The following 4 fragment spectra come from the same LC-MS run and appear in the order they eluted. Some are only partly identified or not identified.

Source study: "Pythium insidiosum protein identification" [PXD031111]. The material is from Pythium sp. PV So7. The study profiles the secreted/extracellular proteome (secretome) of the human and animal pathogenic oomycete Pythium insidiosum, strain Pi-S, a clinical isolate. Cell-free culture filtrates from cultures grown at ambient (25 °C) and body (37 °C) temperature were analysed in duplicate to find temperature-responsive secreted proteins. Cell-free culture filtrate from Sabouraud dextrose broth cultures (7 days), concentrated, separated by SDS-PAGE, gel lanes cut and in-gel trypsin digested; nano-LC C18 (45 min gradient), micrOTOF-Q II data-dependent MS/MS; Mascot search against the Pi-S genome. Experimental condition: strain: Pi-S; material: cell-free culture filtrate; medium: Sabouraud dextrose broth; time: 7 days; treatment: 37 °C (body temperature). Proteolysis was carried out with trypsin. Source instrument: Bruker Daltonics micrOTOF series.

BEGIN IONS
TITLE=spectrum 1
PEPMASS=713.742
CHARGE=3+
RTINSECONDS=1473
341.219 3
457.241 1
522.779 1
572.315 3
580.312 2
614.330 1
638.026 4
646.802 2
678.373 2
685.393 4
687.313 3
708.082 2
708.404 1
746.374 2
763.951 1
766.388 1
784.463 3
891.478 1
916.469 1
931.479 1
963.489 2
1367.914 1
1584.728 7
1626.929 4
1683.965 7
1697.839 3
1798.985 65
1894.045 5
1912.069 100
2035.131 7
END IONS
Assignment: NILN[Deamidated]GTVFREPIVISNVPR
Estimated confidence: 75%
Also possible: -
Matched peaks: 572.315 [y5]; 685.393 [y6]; 784.463 [y7]; 1626.929 [y14]; 1683.965 [y15]; 1798.985 [y16]; 1912.069 [y17]; 638.026 [y17 3+]; 341.219 [b3]; 678.373 [b12 2+]; 891.478 [y16-NH3 2+]; 1894.045 [y17-H2O]

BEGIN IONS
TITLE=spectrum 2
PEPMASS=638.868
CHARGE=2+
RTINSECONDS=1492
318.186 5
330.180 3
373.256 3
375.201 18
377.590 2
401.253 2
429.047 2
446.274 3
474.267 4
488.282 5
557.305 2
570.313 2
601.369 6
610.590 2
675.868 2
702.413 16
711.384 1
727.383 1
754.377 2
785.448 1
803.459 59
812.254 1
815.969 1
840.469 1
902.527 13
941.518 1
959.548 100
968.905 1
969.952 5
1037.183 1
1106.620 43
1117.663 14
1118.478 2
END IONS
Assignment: [Carbamidomethyl]-LFGVTTLDVVR
Estimated confidence: 85%
Also possible: -
Modifications: carbamidomethylation on the N-terminus
Elemental formula: C58H97N15O17
Theoretical neutral mass: 1275.7187 Da
Matched peaks: 373.256 [y3]; 488.282 [y4]; 601.369 [y5]; 702.413 [y6]; 803.459 [y7]; 902.527 [y8]; 959.548 [y9]; 1106.620 [y10]; 318.186 [b2]; 375.201 [b3]; 474.267 [b4]; 785.448 [y7-H2O]; 557.305 [b5-H2O]; 446.274 [a4]

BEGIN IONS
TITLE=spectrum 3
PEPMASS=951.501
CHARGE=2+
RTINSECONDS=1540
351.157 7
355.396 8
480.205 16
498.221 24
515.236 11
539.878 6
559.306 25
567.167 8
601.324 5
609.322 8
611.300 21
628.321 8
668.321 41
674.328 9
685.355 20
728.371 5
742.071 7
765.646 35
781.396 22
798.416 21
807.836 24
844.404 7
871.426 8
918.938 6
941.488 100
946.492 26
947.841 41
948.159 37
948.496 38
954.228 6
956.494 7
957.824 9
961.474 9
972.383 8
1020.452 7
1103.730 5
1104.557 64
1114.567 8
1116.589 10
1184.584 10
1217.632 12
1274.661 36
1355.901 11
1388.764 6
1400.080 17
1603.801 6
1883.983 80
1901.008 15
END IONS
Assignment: [Carbamidomethyl]-QISELGIYPAVDPLDSK
Estimated confidence: 45%
Also possible: QISE[Carbamidomethyl]LGIYPAVDPLDSK, probability 5%
Matched peaks under the best match: 559.306 [y5]; 674.328 [y6]; 941.488 [y9]; 1104.557 [y10]; 1217.632 [y11]; 609.322 [y11 2+]; 1274.661 [y12]; 1603.801 [y15]; 515.236 [b4]; 628.321 [b5]; 685.355 [b6]; 798.416 [b7]; 961.474 [b8]; 498.221 [b4-NH3]; 611.300 [b5-NH3]; 668.321 [b6-NH3]; 781.396 [b7-NH3]

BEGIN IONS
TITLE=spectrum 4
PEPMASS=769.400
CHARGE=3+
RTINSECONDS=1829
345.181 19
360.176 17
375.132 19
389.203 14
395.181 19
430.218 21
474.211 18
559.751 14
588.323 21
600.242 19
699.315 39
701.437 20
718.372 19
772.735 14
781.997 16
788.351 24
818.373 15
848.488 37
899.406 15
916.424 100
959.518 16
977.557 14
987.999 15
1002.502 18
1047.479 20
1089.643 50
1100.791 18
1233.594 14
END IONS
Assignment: VAMQDATAQMAVLQFISSGLPK
Estimated confidence: 90%
Also possible: -
Modifications: none
Elemental formula: C101H168N26O31S2
Theoretical neutral mass: 2305.1810 Da
Matched peaks: 701.437 [y7]; 848.488 [y8]; 1089.643 [y10]; 430.218 [b4]; 788.351 [b8]; 916.424 [b9]; 1047.479 [b10]; 959.518 [y9-NH3]; 699.315 [b7-H2O]; 899.406 [b9-NH3]; 345.181 [internal-ISSG]